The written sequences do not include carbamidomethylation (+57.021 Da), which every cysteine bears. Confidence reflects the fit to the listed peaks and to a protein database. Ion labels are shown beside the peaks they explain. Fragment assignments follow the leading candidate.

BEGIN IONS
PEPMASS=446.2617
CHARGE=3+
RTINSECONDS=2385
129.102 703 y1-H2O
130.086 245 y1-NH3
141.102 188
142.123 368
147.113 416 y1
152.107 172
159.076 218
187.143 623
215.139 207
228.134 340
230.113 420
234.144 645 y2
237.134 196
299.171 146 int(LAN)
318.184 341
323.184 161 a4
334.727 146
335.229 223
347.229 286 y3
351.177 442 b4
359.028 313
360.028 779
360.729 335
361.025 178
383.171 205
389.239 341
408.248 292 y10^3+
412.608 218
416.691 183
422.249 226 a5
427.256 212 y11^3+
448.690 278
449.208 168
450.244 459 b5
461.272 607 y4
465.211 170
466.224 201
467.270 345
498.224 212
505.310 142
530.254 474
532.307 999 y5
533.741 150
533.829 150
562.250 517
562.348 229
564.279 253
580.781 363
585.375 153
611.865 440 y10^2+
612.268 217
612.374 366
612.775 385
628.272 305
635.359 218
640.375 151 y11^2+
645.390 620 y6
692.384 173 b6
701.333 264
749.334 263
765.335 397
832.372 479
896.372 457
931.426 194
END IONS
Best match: GGVHVK(gg)LANLSK
ID confidence: confident, 99%
Lower-ranked matches: nothing close
Theoretical neutral mass: 1335.7623 Da; Precursor error: +0.7 ppm; Explained intensity: 35%; From protein: Creatine kinase M-type (Ckm, P07310); Location: 293-304; Order not shown by the fragments: V3-H4

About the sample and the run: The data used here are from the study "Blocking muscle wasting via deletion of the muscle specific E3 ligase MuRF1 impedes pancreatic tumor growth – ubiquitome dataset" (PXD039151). Source species: Mus musculus. The sample: material: tibialis anterior muscle (pooled); extract: diGly (K-ε-GG) ubiquitin remnant peptide enrichment. Protease: trypsin. The peptide ions were fragmented by HCD; the mass spectrometer was Orbitrap Fusion Lumos.